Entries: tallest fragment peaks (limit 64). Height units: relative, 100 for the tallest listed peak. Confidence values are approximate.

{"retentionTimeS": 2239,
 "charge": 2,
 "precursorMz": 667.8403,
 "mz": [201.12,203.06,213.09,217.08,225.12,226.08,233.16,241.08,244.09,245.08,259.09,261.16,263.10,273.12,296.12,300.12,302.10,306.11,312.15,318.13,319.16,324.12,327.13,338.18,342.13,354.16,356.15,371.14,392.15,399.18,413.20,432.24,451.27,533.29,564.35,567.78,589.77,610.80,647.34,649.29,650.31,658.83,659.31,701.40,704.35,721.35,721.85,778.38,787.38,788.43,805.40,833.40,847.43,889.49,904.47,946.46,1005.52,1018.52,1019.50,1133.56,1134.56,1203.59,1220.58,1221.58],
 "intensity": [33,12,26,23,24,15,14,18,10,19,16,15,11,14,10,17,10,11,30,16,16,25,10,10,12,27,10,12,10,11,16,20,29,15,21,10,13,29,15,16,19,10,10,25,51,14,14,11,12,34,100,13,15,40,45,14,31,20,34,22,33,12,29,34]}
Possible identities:
1) LSETVTGNTLGDK: 0.99
Modified residues: none; Explained intensity: 40%; Bond coverage: 10 of 12; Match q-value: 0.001; Precursor neutral mass: 1333.666 Da
Explained peaks:
m/z 805.40: y8
m/z 704.35: y7
m/z 904.47: y9
m/z 1221.58: y12
m/z 201.12: b2
m/z 1134.56: y11
m/z 1005.52: y10
m/z 312.15: b3-H2O
m/z 432.24: y4
m/z 300.12: internal-SET-H2O
m/z 319.16: y3
m/z 318.13: internal-SET
m/z 413.20: b4-H2O
m/z 647.34: y6
m/z 533.29: y5
m/z 273.12: internal-TGN
m/z 1203.59: y12-H2O
m/z 787.38: y8-H2O
m/z 567.78: y11 2+
m/z 658.83: precursor-H2O 2+

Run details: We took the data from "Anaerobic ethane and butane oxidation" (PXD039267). Recorded for this sample: organism: enrichment culture dominated by Candidatus Alkanivorans nitratireducens; material: enrichment culture cells; treatment: butane and nitrate; time: Phase 1 (nitrate reduction); setting: anaerobic bioreactor. Proteins were proteolysed with trypsin. Tandem mass spectra were obtained on Q Exactive by means of HCD fragmentation.